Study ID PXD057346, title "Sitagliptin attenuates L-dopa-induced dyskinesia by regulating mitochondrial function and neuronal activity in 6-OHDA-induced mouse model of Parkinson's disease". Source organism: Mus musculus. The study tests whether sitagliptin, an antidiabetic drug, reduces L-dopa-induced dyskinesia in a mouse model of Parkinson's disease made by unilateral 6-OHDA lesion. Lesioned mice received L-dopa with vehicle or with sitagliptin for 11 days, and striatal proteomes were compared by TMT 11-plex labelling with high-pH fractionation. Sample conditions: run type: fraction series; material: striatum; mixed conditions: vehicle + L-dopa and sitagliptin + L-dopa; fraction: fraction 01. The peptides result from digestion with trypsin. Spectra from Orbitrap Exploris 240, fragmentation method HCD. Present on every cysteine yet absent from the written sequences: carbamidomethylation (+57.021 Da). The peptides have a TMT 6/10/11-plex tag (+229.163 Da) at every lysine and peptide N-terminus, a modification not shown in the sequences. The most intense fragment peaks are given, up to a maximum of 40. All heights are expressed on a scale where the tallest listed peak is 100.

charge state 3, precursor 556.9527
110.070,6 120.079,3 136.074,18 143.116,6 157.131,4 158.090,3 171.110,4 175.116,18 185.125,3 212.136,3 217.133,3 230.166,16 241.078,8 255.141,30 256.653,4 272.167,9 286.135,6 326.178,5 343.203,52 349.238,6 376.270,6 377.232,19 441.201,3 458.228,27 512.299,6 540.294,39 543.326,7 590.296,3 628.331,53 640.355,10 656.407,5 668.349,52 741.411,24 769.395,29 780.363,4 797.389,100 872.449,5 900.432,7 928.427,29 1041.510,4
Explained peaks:
mz,ion
120.079,immonium F
136.074,immonium Y
143.116,int AV-CO
157.131,int LA-CO
158.090,y1-NH3
171.110,int AV
175.116,y1
185.125,int LA
230.166,intact tag
255.141,y2-NH3
272.167,y2
286.135,int AVD
326.178,y3-NH3
343.203,y3
349.238,a1
377.232,b1
441.201,y4-NH3
458.228,y4
512.299,a2
540.294,b2
628.331,y6
640.355,a3
668.349,b3
741.411,y7
769.395,a4
780.363,b4-NH3
797.389,b4
872.449,y8
900.432,a5
928.427,b5
1041.510,b6
Plausible peptides:
- FYQEMLAVDAPR (prob. 0.99)
Elemental formula: C73[13C]4H118N17[15N]O21S; Explained intensity: 93%; Source protein: Insulin-degrading enzyme (Ide, Q9JHR7); Protein positions: 939-950; Organism: Mus musculus